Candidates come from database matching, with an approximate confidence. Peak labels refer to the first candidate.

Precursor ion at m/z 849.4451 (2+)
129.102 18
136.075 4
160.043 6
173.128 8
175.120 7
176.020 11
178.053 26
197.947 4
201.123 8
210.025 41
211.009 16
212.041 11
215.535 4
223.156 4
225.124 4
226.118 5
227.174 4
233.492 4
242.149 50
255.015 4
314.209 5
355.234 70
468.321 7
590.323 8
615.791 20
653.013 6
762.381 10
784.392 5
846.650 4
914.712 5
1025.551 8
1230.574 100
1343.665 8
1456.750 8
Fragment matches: 175.120 is y1, 590.323 is y5, 762.381 is y7, 1230.574 is y11, 615.791 is y11^2, 1343.665 is y12, 1456.750 is y13, 242.149 is b2, 355.234 is b3, 468.321 is b4, 784.392 is y14-17^2, 225.124 is b2-17, 226.118 is int. PQ
Match: IQLIPQNEGDASKER
Estimated probability: 90%
Modified residues: none
Molecular formula: C71H120N22O26
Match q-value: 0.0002
Order taken from the database: I1-Q2, P5-E8, G9-D10, A11-E14

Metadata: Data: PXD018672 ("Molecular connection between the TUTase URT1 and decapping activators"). The sample was obtained from Arabidopsis thaliana. Digestion protease: trypsin.